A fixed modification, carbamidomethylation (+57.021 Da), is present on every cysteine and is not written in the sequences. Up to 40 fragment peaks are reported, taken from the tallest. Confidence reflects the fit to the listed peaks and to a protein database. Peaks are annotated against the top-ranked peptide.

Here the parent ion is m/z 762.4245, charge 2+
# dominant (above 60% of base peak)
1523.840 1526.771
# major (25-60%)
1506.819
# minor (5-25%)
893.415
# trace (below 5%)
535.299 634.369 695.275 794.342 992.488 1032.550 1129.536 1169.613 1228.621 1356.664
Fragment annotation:
y8 1032.550
y9 1169.613
precursor 1523.840
Ranked matches: {"QLLHLAEEK(hib)QTK": "long shot", "QLLHLAEEKQTK(hib)": "long shot"}
The site of the modification is ambiguous.
Observed mass: 1522.834 Da

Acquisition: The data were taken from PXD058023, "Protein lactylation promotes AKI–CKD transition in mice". The specimen is from Mus musculus. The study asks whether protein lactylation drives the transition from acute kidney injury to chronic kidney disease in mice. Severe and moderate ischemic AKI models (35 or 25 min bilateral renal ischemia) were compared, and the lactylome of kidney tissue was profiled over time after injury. The proteins were cleaved with trypsin. Source instrument: timsTOF Pro. Fragment m/z values are singly charged equivalents where a charge could be assigned, and as recorded otherwise.